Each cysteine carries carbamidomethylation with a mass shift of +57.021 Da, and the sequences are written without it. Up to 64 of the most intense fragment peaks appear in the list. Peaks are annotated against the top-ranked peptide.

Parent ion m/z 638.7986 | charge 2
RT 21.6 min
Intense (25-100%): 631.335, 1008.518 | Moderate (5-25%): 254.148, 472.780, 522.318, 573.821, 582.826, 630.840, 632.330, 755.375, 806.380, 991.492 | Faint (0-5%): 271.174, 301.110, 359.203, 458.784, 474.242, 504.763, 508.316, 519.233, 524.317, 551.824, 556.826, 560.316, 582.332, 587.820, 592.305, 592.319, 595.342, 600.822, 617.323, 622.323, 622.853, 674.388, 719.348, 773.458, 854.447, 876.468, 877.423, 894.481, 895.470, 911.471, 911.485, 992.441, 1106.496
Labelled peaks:
359.203,y3 +SPR
519.233,y4 +C
719.348,y6 +SI
806.380,y7 +S
877.423,y8 +A
992.441,y9 +D
1106.496,y10 +N
Leading candidate: VANDASSICSPR [0.90]
Modifications: only the fixed ones; Monoisotopic mass: 1275.5877 Da; Explained intensity: 7%; Bonds covered: 7 of 11; Protein: Uncharacterized protein (NEF87_003314, A0ABY6HWU1); Protein's organism: Candidatus Lokiarchaeum; Observed mass: 1275.583 Da; Stretches of unproven order: V1-A2, S7-I8, S10-R12

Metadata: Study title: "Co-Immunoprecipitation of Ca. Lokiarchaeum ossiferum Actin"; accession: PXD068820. The biological material was derived from Candidatus Lokiarchaeum ossiferum. Conditions of this sample: material: formaldehyde-crosslinked cell lysate; treatment: anti-Lokiactin antibody pull-down; extract: immunoprecipitation, on-bead digest. The proteins were cleaved with trypsin. These spectra were measured on timsTOF HT.